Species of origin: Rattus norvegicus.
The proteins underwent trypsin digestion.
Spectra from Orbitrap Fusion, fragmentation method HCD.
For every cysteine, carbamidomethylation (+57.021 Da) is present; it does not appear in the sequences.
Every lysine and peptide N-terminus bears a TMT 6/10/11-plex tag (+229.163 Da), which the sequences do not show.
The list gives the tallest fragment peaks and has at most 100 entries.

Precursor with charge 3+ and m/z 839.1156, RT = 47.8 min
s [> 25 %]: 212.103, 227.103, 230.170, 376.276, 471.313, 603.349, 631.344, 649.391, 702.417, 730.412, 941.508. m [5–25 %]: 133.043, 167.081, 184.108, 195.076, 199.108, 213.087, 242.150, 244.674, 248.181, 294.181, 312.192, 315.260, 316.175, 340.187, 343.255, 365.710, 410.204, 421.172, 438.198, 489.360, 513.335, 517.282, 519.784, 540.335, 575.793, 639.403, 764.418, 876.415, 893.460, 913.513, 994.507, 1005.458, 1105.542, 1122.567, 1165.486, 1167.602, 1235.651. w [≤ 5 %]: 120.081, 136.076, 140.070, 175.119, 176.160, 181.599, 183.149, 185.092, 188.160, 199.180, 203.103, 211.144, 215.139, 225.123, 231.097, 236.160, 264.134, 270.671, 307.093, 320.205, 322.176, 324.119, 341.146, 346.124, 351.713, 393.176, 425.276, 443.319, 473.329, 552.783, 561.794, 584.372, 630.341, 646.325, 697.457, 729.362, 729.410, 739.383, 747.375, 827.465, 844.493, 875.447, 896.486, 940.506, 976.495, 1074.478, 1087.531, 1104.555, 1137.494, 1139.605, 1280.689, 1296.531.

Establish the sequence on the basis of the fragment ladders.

Precursor neutral mass is 2514.325 Da (m/z 839.1156, charge state 3+).

y ions in order from the C-terminus, measured from water plus a proton (19.018):
y1 376.276: +357.258 = K(+229.16)
y2 489.360: +113.084 = L/I
y3 649.391: +160.031 = C(+57.02)
y4 764.418: +115.027 = D
y5 893.460: +129.042 = E
y6 994.507: +101.047 = T
y7 1122.567: +128.060 = Q
y8 1235.651: +113.084 = L/I
Difference between MH+ and the last y ion: 1279.68 = a stretch that the mass alone does not identify

In the b series, reading runs from the N-terminus and begins at a proton (1.007):
b1 343.255: +342.248 = L/I with the terminal +229.16
b2 471.313: +128.058 = Q
b3 631.344: +160.031 = C(+57.02)
b4 730.412: +99.068 = V
b5 827.465: +97.053 = P
b6 941.508: +114.043 = N
b8 1167.602: +226.094 = a gap that fits E + P (order open)
b9 1280.689: +113.087 = L/I

Sequence with mass gaps: LQCVPN(226.094 Da)LLQTEDCLK. L = Leu or Ile.

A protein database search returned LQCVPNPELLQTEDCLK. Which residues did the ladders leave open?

226.094 = PE (calculated 226.095)
Its calculated mass is 2514.323 Da, and the precursor gives 2514.325.

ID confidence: confident
Peaks accounted for: {"133.043": "immonium C(cam)", "184.108": "int(PN-CO)", "199.108": "int(PE-CO)", "203.103": "int(TE-CO)", "212.103": "int(PN)", "213.087": "int(TE-H2O)", "227.103": "int(PE)", "230.170": "cleaved tag", "231.097": "int(TE)", "242.150": "int(LQ)", "315.260": "a1", "322.176": "int(PEL-H2O)", "340.187": "int(PEL)", "341.146": "int(NPE)", "343.255": "b1", "346.124": "int(TED)", "376.276": "y1", "438.198": "int(PNPE)", "443.319": "a2", "471.313": "b2", "489.360": "y2", "552.783": "y7-H2O^2", "603.349": "a3", "631.344": "b3", "649.391": "y3", "702.417": "a4", "730.412": "b4", "764.418": "y4", "827.465": "b5", "875.447": "y5-H2O", "893.460": "y5", "913.513": "a6", "941.508": "b6", "976.495": "y6-H2O", "994.507": "y6", "1104.555": "y7-H2O", "1105.542": "y7-NH3", "1122.567": "y7", "1139.605": "a8", "1167.602": "b8", "1235.651": "y8", "1280.689": "b9"}